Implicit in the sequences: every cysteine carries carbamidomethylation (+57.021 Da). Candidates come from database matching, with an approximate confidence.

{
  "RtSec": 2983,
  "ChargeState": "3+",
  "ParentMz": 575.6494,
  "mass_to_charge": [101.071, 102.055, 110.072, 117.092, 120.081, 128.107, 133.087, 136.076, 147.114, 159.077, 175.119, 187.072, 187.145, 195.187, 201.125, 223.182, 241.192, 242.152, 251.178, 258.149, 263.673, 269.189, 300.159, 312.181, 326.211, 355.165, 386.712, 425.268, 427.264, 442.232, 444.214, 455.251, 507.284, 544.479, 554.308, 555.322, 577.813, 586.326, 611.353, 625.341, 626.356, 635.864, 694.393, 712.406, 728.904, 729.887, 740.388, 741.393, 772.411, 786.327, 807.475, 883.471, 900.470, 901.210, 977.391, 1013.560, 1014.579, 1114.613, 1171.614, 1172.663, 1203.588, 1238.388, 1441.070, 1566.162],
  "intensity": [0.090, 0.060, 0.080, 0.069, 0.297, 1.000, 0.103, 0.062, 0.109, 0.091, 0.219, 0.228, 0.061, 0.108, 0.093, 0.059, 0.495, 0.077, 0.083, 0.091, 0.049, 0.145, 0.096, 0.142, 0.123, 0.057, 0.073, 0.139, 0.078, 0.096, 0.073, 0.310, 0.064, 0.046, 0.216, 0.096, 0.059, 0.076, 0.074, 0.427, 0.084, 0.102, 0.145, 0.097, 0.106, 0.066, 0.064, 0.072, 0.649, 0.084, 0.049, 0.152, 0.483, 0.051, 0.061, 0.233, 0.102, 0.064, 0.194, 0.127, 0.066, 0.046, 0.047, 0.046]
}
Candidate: (+42.01)-LLGEVGTLQFAELHR [high, 99%]
Modified residues: acetylation on the N-terminus
Molecular formula: C78H125N21O23
Calculated monoisotopic mass: 1723.9257 Da
Share of listed intensity explained: 75%
Bond coverage: 13 of 14
Species: Homo sapiens
Precursor neutral mass: 1723.926 Da
Order not shown by the fragments: L1-L2
Peak identities:
m/z 128.107: a1
m/z 772.411: y6
m/z 241.192: a2
m/z 900.470: y7
m/z 625.341: y5
m/z 455.251: b4
m/z 120.081: F immonium
m/z 1013.560: y8
m/z 187.072: internal-GE
m/z 175.119: y1
m/z 554.308: b5
m/z 1171.614: b11
m/z 694.393: b7-H2O
m/z 269.189: b2
m/z 312.181: y2
m/z 425.268: y3
m/z 326.211: b3
m/z 635.864: y11²⁺
m/z 712.406: b7
m/z 442.232: y7-NH3²⁺
m/z 300.159: internal-LGE
m/z 258.149: internal-VGT
m/z 159.077: internal-GT
m/z 101.071: Q immonium
m/z 251.178: b2-H2O
m/z 110.072: H immonium
m/z 242.152: internal-LQ
m/z 586.326: y10²⁺
m/z 611.353: b6
m/z 386.712: y6²⁺
m/z 1114.613: y9
m/z 507.284: y8²⁺
m/z 102.055: E immonium
m/z 577.813: y10-NH3²⁺
m/z 807.475: b8-H2O

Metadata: Organism of origin: Homo sapiens. Digested with trypsin. Tandem mass spectra were obtained by HCD.